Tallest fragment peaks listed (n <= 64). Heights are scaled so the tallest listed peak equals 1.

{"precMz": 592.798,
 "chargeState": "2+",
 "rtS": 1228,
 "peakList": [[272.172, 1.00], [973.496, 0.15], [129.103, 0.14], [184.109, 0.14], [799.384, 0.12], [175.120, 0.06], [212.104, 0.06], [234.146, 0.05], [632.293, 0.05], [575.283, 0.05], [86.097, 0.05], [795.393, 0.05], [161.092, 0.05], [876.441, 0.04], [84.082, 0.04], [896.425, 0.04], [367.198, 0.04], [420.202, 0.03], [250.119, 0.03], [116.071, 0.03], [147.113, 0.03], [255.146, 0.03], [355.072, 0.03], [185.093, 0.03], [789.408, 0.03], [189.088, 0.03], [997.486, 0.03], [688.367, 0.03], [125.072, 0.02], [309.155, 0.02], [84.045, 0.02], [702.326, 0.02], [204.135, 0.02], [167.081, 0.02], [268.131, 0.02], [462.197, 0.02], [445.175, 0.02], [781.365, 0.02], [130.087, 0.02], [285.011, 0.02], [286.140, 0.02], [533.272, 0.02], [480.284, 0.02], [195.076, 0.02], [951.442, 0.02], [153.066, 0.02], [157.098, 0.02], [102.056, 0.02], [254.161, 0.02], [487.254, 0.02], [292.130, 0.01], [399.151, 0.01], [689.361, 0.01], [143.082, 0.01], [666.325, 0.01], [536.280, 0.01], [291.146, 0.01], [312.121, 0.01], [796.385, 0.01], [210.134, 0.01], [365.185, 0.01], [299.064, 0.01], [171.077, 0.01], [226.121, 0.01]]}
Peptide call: NPPSTISTDPR (confidence 99%)
Chemical formula: C49H81N15O19; Matched intensity: 64%; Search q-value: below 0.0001; Measured neutral mass: 1183.581 Da; Stretches of unproven order: N1-P2, S7-D9
Peak labels: 86.097 L/I immonium, 157.098 int PS-CO, 161.092 int ST-CO, 167.081 int PS-H2O, 171.077 int ST-H2O, 175.120 y1, 184.109 a2, 185.093 int PS, 189.088 int ST, 195.076 b2-NH3, 212.104 b2, 254.161 y2-H2O, 255.146 y2-NH3, 268.131 int PST-H2O, 272.172 y2, 286.140 int PST, 291.146 b3-H2O, 292.130 b3-NH3, 309.155 b3, 487.254 y9 2+, 575.283 y5, 688.367 y6, 781.365 b8-NH3, 789.408 y7, 876.441 y8, 973.496 y9

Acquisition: Species: Fusarium graminearum. Sample conditions: extract: stress granule-enriched fraction. Protease used: trypsin. Mass spectrometer: Q Exactive.